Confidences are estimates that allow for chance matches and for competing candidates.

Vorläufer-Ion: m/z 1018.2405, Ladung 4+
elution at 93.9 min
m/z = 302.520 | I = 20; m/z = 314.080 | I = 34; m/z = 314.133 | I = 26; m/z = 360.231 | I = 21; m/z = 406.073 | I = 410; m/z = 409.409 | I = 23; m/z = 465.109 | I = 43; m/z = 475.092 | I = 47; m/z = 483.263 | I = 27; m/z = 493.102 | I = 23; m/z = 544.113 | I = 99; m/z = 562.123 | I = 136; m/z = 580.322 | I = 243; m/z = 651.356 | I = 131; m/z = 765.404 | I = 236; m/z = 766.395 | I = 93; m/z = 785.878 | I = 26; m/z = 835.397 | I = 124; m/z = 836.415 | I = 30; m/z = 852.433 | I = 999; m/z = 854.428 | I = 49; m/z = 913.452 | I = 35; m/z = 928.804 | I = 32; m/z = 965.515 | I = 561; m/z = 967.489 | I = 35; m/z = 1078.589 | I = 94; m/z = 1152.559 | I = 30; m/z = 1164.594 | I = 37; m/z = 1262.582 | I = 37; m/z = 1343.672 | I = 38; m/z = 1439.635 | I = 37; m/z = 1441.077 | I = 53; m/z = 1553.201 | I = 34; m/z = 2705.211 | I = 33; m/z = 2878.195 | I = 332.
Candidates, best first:
  C(cam)DMSSPTDIQHLFAQLQDLHGQSGPDILISNAGYGKR (0.60)
Observed mass: 4068.933 Da
Assignments:
m/z 852.433: y8
m/z 965.515: y9
m/z 580.322: y5
m/z 765.404: y7
m/z 651.356: y6
m/z 835.397: y8-NH3
m/z 1078.589: y10
m/z 1553.201: b28²⁺
m/z 483.263: y9²⁺
m/z 314.133: int PTD
m/z 360.231: y3

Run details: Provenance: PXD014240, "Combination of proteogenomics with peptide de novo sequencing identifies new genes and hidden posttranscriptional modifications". The biological material was derived from Sordaria macrospora. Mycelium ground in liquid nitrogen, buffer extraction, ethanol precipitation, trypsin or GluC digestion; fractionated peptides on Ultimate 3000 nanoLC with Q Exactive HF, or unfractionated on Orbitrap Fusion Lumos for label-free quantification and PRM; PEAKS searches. Conditions of this sample: strain: R19027 (wild type); genotype: wild type; genome: PRJNA391581; material: mycelium; time: 7 days; medium: BMM liquid medium; method: trypsin digestion, pH 8. The proteins were cleaved with trypsin.